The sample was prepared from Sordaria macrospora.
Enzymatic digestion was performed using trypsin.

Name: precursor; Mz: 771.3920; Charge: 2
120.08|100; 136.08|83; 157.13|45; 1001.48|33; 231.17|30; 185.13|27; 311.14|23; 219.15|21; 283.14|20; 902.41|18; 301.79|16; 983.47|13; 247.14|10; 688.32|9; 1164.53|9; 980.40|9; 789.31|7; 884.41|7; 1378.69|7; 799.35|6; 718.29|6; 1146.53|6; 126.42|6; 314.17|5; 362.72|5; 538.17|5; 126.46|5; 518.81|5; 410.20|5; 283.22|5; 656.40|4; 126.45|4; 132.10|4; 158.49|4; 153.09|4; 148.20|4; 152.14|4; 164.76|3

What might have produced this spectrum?
AIESGDTDLVYFVL
ID confidence: secure

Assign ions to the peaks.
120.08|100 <?>; 136.08|83 <imm. Y>; 157.13|45 <a2>; 1001.48|33 <b10>; 231.17|30 <y2>; 185.13|27 <b2>; 311.14|23 <internal YF>; 219.15|21 <internal FV-CO>; 283.14|20 <internal YF-CO>; 902.41|18 <b9>; 301.79|16 <?>; 983.47|13 <b10-H2O>; 247.14|10 <internal FV>; 688.32|9 <?>; 1164.53|9 <b11>; 980.40|9 <?>; 789.31|7 <?>; 884.41|7 <b9-H2O>; 1378.69|7 <?>; 799.35|6 <?>; 718.29|6 <?>; 1146.53|6 <b11-H2O>; 126.42|6 <?>; 314.17|5 <b3>; 362.72|5 <?>; 538.17|5 <?>; 126.46|5 <?>; 518.81|5 <?>; 410.20|5 <internal VYF>; 283.22|5 <?>; 656.40|4 <?>; 126.45|4 <?>; 132.10|4 <y1>; 158.49|4 <?>; 153.09|4 <?>; 148.20|4 <?>; 152.14|4 <?>; 164.76|3 <?>

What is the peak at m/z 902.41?
The ion observed at m/z 902.41 is b9. It represents the first 9 residues (AIESGDTDL), charge 1+.

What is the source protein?
Probable vacuolar protein sorting-associated protein 16 homolog (SMACR_00085, A0A8S8ZK09), residues 553 to 566.